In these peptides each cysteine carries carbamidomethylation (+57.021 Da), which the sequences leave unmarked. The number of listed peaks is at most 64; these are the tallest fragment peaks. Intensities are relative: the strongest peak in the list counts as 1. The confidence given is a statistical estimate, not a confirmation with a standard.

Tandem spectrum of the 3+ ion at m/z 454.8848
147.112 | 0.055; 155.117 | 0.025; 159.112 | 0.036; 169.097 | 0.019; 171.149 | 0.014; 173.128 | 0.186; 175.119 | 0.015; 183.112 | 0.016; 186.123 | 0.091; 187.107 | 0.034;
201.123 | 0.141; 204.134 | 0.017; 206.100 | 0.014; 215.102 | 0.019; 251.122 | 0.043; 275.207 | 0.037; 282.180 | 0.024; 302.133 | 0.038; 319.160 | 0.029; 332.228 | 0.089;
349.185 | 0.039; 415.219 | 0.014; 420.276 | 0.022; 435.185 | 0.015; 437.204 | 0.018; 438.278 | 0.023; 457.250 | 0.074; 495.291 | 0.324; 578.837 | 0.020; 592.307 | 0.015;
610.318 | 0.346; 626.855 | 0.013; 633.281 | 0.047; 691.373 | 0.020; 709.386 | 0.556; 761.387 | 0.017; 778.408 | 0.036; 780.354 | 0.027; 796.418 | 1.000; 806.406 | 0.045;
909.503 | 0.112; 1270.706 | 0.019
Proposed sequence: not identified
Neutral mass: 1361.633 Da

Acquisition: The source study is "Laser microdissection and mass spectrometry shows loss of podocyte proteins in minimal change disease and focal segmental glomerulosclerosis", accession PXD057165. organism=Homo sapiens. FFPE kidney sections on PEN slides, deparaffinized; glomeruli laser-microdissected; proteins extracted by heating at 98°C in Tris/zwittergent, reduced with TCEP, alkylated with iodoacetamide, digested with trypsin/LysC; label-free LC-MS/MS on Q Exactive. Sample conditions: material: kidney glomeruli (laser-microdissected, FFPE biopsy); clinical group: membranous nephropathy. Enzyme used for proteolysis: trypsin. Instrument used: Q Exactive.